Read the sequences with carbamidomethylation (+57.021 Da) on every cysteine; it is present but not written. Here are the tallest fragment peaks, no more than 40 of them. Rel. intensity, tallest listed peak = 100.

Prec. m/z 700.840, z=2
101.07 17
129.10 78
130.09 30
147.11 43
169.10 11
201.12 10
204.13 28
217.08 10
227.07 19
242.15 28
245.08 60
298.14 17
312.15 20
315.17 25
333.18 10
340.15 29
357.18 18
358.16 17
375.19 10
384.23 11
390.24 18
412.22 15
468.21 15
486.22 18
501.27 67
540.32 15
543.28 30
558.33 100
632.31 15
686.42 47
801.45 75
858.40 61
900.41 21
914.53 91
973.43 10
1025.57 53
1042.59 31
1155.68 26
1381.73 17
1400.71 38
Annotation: 147.11 is y1 +K; 204.13 is y2 +G; 333.18 is y3 +E; 501.27 is y5 +PA; 632.31 is y6 +M; 858.40 is y8 +PE; 973.43 is y9 +D; 315.17 is b3 +KAD; 543.28 is b5 +LD; 900.41 is b8 +PEM; 129.10 is y1-H2O; 130.09 is y1-NH3; 298.14 is b3-NH3; 312.15 is b6-NH3^2
Leading candidate: KADLDPEMPAEGK
Match probability: 0.99
Could also be: none
PTMs: none
Molecular formula: C59H97N15O22S
Theoretical neutral mass: 1399.6653 Da
Cleavages seen: 8 of 12
Protein match: Protein FAM83D (FAM83D, Q9H4H8)
Location: 343-355
Taxon: Homo sapiens

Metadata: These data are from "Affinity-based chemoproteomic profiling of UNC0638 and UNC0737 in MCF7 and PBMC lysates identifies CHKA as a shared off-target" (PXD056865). The sample analysed here came from Homo sapiens. Experimental condition: strain: MCF7; material: whole cell lysate; extract: affinity pull-down on immobilised UNC0965 (biotinylated UNC0638). The protease used was trypsin. For these measurements the instrument was Q Exactive. The software merged each recognised isotope cluster into one peak at charge 1.